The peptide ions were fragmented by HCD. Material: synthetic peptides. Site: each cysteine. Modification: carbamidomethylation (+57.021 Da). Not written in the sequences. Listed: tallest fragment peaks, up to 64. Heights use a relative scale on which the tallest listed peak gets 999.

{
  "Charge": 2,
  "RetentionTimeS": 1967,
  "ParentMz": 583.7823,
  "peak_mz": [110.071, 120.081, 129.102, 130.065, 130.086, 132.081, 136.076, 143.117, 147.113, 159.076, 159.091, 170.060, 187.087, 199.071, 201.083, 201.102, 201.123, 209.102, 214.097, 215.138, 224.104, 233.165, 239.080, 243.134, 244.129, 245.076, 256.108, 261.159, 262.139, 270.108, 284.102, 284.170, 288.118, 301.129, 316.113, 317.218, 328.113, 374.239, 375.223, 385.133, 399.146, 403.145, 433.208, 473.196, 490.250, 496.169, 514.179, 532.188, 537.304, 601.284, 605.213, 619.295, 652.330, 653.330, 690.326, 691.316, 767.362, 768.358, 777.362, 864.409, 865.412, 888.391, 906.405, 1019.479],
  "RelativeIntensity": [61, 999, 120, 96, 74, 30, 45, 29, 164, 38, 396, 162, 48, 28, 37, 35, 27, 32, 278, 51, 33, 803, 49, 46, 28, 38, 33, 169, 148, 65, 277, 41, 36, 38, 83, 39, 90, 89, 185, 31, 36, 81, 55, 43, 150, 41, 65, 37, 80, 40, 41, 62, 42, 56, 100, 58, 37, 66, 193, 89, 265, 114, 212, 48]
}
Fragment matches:
147.11: y1 +K
262.14: y2 +D
375.22: y3 +L
490.25: y4 +D
619.30: y5 +E
690.33: y6 +A
777.36: y7 +S
906.41: y8 +E
1019.48: y9 +L
261.16: b2 +FL
129.10: y1-H2O
130.09: y1-NH3
244.13: y2-H2O
601.28: y5-H2O
888.39: y8-H2O
233.17: a2
159.08: int(SA)
215.14: int(LE-CO)
243.13: int(LE)
245.08: int(ED)
270.11: int(ESA-H2O)
288.12: int(ESA)
316.11: int(AED)
403.15: int(SAED)
120.08: imm F
Best candidate: FLESAEDLDK
Chance of being right: 0.99
Runners-up: -
Elemental formula: C51H79N11O20; Calculated monoisotopic mass: 1165.5503 Da; Mass error: -0.2 ppm; Explained intensity: 57%; Neutral mass: 1165.550 Da; Residues whose order the peaks leave open: none